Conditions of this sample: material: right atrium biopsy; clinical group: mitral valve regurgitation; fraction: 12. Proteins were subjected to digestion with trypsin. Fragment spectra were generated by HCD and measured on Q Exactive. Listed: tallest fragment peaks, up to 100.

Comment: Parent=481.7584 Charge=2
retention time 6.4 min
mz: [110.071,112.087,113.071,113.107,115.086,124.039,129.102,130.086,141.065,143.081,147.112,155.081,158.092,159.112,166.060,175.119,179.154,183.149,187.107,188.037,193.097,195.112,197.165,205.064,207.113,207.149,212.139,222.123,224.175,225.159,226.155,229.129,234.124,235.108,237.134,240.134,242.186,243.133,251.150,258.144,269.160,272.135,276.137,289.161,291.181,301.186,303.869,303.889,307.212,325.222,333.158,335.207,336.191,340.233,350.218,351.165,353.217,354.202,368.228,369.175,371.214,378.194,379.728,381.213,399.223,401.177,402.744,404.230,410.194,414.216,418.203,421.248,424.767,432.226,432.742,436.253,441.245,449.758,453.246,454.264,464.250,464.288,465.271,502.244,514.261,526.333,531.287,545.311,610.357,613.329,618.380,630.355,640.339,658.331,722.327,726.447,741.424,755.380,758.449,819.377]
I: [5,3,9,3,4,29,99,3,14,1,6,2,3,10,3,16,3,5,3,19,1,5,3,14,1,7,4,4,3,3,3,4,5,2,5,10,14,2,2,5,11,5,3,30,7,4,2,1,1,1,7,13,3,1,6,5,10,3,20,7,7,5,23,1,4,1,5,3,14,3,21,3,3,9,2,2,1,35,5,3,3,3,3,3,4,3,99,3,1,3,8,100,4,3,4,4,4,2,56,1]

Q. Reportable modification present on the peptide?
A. Yes; oxidation on M2.

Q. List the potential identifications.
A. GM[Oxidation]KVIENR (99%)

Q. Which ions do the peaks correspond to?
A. 630.355: y5, 531.287: y4, 758.449: y6, 449.758: p-CH4SO^2, 289.161: y2, 379.728: y6^2, 418.203: y3, 368.228: b4-CH4SO, 175.119: y1, 205.064: b2, 141.065: b2-CH4SO, 269.160: b3-CH4SO, 432.226: b4, 371.214: y6-NH3^2, 333.158: b3, 272.135: y2-NH3, 453.246: y7^2, 514.261: y4-NH3, 741.424: y6-NH3, 613.329: y5-NH3, 414.216: b4-H2O, 545.311: b5, 112.087: imm(R-NH3), 158.092: y1-NH3, 421.248: y7-CH4SO^2, 276.137: internal M[Oxidation]K, 404.230: a4, 243.133: internal IE, 610.357: b6-CH4SO, 401.177: y3-NH3
Apparently also in the isolation window: AAPGYHM[Oxidation]AK (2+, m/z 481.23): 143.081: b2, 147.112: y1, 240.134: b3, 502.244: y4, 722.327: y6, 819.377: y7